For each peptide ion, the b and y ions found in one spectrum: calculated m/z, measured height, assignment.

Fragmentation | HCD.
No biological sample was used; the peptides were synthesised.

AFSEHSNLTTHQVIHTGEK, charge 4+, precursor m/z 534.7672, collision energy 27
147.11:51 <y1>;219.11:99 <b2>;350.19:27 <y9 3+>;434.22:52 <y4>;494.23:15 <b9 2+>;524.78:53 <y9 2+>;567.96:208 <y15 3+>;571.28:25 <y5>;575.30:74 <y10 2+>;610.97:22 <y16 3+>;
625.83:55 <y11 2+>;639.99:999 <y17 3+>;677.31:17 <b12 2+>;684.37:27 <y6>;689.01:304 <y18 3+>;739.39:23 <y13 2+>;782.91:90 <y14 2+>;851.44:51 <y15 2+>;851.92:21 <b15 2+>;886.41:15 <b8>;
911.49:20 <y8>

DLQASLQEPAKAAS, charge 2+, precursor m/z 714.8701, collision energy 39
106.05:125 <y1>;177.09:72 <y2>;229.12:999 <b2>;357.18:783 <b3>;376.22:399 <y4>;428.21:340 <b4>;515.25:111 <b5>;544.31:862 <y6>;673.35:83 <y7>;914.49:63 <y9>;
1001.53:113 <y10>;1072.56:88 <y11>

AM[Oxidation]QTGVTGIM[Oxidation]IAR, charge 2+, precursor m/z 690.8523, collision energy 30
175.12:184 <y1>;219.08:450 <b2>;246.16:156 <y2>;347.14:237 <b3>;359.24:45 <y3>;448.19:77 <b4>;506.28:246 <y4>;604.28:81 <b6>;676.38:480 <y6>;777.43:999 <y7>;
876.50:198 <y8>;933.52:776 <y9>;1034.57:456 <y10>;1162.62:479 <y11>

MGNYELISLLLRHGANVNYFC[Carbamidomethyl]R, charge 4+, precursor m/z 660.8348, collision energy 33
175.12:70 <y1>;189.07:173 <b2>;303.11:146 <b3>;323.14:35 <y4 2+>;466.18:21 <b4>;482.22:151 <y3>;595.22:51 <b5>;607.32:92 <y15 3+>;619.28:26 <y10 2+>;645.01:42 <y16 3+>;
645.28:150 <y4>;682.71:51 <y17 3+>;697.33:98 <y11 2+>;708.30:53 <b6>;725.72:70 <y18 3+>;753.87:242 <y12 2+>;759.32:306 <y5>;770.92:26 <b13 2+>;780.08:52 <y19 3+>;810.41:334 <y13 2+>;
837.10:133 <y21 3+>;858.39:60 <y6>;866.96:226 <y14 2+>;891.97:42 <b16 2+>;910.47:999 <y15 2+>;967.01:405 <y16 2+>;972.44:50 <y7>;1023.56:247 <y17 2+>;1088.08:119 <y18 2+>;1100.49:49 <y9>;
1237.55:30 <y10>

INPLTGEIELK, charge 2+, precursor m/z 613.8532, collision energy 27
147.11:15 <y1>;228.13:259 <b2>;260.20:35 <y2>;325.19:32 <b3>;389.24:12 <y3>;395.22:4 <y7 2+>;438.27:14 <b4>;500.29:999 <y9 2+>;502.32:19 <y4>;539.32:9 <b5>;
557.31:63 <y10 2+>;631.37:11 <y5>;688.39:114 <y6>;725.38:3 <b7>;789.44:278 <y7>;902.52:59 <y8>;967.51:3 <b9>;999.57:616 <y9>;1080.59:2 <b10>;1113.61:19 <y10>

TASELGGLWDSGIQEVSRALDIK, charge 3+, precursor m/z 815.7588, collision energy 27
147.11:66 <y1>;173.09:160 <b2>;260.20:266 <y2>;389.17:77 <b4>;708.40:116 <y13 2+>;765.91:127 <y14 2+>;858.95:303 <y15 2+>;915.49:92 <y16 2+>;944.00:296 <y17 2+>;972.51:999 <y18 2+>;
1029.05:357 <y19 2+>;1030.59:122 <y9>;1093.54:172 <b21 2+>;1137.09:363 <y21 2+>